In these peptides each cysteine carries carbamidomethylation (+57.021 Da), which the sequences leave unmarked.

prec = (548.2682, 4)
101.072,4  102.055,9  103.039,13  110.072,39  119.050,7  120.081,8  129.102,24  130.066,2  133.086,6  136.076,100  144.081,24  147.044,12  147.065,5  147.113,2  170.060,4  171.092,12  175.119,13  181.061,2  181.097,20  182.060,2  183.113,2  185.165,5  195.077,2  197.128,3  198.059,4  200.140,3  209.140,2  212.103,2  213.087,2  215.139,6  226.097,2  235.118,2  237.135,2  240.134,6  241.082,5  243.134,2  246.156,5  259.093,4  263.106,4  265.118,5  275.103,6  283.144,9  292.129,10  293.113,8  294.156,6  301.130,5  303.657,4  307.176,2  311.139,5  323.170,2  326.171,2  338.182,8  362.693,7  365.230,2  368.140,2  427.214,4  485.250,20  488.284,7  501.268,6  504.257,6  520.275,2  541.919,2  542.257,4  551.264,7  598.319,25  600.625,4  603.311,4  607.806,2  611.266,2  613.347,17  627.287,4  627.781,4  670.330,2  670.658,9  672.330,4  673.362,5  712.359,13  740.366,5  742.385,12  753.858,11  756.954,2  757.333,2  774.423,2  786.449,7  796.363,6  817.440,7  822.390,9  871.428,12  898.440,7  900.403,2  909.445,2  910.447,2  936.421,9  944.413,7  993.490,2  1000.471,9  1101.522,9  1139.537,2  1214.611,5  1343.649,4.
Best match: YQVGVHYELTEEEKFYR
Reliability: 99%
PTMs: none; Share of listed intensity explained: 54%; Cleavages seen: 14 of 16; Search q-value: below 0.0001; Protein: Cytoplasmic dynein 1 heavy chain 1 (DYNC1H1, Q14204); Taxon: Homo sapiens; Neutral mass: 2189.044 Da
Annotation:
Imm-Y	136.076
Imm-H	110.072
y_3+	485.250
y_4+	613.347
y_1+	175.119
y_5+	742.385
y_6+	871.428
y_11++	753.858
b_2+	292.129
y_12++	822.390
y_8+	1101.522
y_7+	1000.471
Imm-E	102.055
int FY-CO	283.144
y_2+	338.182
Imm-F	120.081
int YE	293.113
y_5-H2O++	362.693
y_8++	551.264
b_2-NH3+	275.103
int LT	215.139
int GVH	294.156
int FY	311.139
int HY	301.130
y_9+	1214.611
int YE-CO	265.118
int EE-H2O	241.082
y_10++	672.330
y_14+++	600.625
y_8-H2O++	542.257
y_6-H2O++	427.214
int EE	259.093
y_10+	1343.649
Imm-Q	101.072
int LT-H2O	197.128
y_9++	607.806
int VH	237.135
int VH-CO	209.140
int EL	243.134
y_4++	307.176
Likely also present: QELEEICHDLEAR [z=3] - y_2+ 246.156, y_4+ 488.284, y_5+ 603.311, y_6+ 740.366, y_7+ 900.403

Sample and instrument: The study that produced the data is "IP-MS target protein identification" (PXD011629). Protein cleavage by trypsin. Fragmentation mode: HCD.